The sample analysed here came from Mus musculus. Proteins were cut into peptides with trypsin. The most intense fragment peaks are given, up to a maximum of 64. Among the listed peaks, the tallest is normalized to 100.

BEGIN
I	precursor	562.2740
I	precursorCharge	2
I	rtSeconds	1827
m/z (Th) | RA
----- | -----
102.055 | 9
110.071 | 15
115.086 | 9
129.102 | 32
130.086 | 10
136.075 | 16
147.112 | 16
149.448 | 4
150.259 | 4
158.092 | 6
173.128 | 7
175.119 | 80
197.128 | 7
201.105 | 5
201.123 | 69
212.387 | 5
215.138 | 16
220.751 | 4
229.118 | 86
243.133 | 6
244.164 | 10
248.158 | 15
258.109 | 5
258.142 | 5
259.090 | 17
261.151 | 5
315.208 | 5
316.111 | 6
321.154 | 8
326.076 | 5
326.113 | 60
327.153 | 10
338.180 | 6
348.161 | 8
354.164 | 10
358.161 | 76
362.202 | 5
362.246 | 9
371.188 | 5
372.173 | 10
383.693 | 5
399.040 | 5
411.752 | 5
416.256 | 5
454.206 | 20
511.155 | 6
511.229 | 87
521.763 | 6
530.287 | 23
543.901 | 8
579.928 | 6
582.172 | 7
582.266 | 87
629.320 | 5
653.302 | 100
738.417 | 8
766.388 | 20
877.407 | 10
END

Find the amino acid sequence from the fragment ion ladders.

The precursor, m/z 562.2740 with charge state 2+, has neutral mass 1122.533 Da.

y series from the C-terminal end, starting value H2O + H+ (19.018):
y1 175.119: +156.101 = R
y2 326.113: +150.994 = C(+47.98)
y3 454.206: +128.093 = K
y4 511.229: +57.023 = G
y5 582.266: +71.037 = A
y6 653.302: +71.036 = A
y7 766.388: +113.086 = L/I
How far from the last y ion to MH+? 357.15 = unidentified residues

b ladder, starting at 1.007 for a proton, read from the N-terminus:
b2 229.118: +228.111 = a gap that could be D + L/I, or E + V, or M + P
b3 358.161: +129.043 = E

These singly charged ions give only part of the sequence: [gap 228.111]ELAAGKC(+47.98)R. L is written for L/I.

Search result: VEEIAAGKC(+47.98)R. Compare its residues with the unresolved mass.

The gap of 228.111 is VE, calculated 228.111.
The whole peptide comes to 1122.534 Da, against 1122.533 measured.

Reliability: 90%
Explained peaks: immonium E = 102.06 | y1-NH3+ = 158.09 | y1+ = 175.12 | a2+ = 201.12 | int(EI-CO) = 215.14 | b2+ = 229.12 | int(EI) = 243.13 | int(EE) = 259.09 | y2+ = 326.11 | y6++ = 327.15 | int(EEI-H2O) = 354.16 | b3+ = 358.16 | int(EEI) = 372.17 | y7++ = 383.69 | y3+ = 454.21 | y4+ = 511.23 | y5+ = 582.27 | y6+ = 653.30 | y7+ = 766.39